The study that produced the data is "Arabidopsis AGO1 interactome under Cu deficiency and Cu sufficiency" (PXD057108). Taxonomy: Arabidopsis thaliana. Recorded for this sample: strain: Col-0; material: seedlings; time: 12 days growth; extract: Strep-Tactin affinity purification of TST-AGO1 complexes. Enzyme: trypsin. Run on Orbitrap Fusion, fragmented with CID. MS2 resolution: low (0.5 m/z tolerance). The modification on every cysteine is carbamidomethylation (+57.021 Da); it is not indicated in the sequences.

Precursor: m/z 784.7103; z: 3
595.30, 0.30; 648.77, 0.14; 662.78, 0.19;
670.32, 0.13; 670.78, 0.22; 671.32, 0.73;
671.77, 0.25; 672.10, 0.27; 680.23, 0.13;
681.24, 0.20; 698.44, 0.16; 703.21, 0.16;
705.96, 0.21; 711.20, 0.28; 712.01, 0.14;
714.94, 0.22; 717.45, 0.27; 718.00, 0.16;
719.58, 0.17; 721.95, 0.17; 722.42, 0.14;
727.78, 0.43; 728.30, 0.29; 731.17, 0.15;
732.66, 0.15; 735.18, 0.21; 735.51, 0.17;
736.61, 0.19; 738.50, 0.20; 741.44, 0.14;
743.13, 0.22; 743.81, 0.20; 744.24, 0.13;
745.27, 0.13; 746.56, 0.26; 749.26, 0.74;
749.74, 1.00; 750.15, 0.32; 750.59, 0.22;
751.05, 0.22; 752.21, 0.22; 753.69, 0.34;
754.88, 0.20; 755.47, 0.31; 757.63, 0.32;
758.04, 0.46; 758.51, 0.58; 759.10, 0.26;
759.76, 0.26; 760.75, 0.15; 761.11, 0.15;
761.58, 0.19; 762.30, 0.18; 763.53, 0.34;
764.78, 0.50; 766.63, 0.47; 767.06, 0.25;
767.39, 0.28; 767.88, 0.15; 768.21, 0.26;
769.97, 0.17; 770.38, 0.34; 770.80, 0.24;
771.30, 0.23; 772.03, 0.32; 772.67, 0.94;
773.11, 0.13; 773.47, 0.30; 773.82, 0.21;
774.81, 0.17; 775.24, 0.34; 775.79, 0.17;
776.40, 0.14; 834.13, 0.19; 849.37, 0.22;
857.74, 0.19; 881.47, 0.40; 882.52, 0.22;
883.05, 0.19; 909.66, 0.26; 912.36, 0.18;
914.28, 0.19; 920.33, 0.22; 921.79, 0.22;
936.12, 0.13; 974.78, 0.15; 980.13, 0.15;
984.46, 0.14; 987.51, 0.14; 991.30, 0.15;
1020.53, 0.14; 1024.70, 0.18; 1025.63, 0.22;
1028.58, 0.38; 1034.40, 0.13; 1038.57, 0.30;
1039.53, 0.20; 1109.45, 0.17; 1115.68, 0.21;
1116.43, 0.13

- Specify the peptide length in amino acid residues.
  Number of residues: 19.

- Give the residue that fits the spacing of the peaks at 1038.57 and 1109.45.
  The distance between the peaks is 70.88, which fits the residue mass of alanine (A), 71.04.

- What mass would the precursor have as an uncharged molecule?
  The expression (m/z − 1.00728) × 3 evaluates to 2351.109 Da.

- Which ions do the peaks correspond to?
  595.30	y4
1038.57	y8
1109.45	y9
736.61	y12²⁺
881.47	b7
1028.58	b8
1115.68	b9
722.42	b12²⁺
1025.63	b17²⁺
882.52	b7 iso1
1039.53	y8 iso1

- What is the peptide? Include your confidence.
  (-17.03)-QRELLEEFSKAEQGEYEQR (near certain, 98%)

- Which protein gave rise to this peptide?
  Chaperone protein dnaJ GFA2, mitochondrial (GFA2, Q8GWW8), residues 431 to 449; number of other genes with the same peptide: 1.

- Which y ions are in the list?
  y4, y8, y9 and y12.

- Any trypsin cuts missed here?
  Missed cleavage count: 2; located after R2 and K10.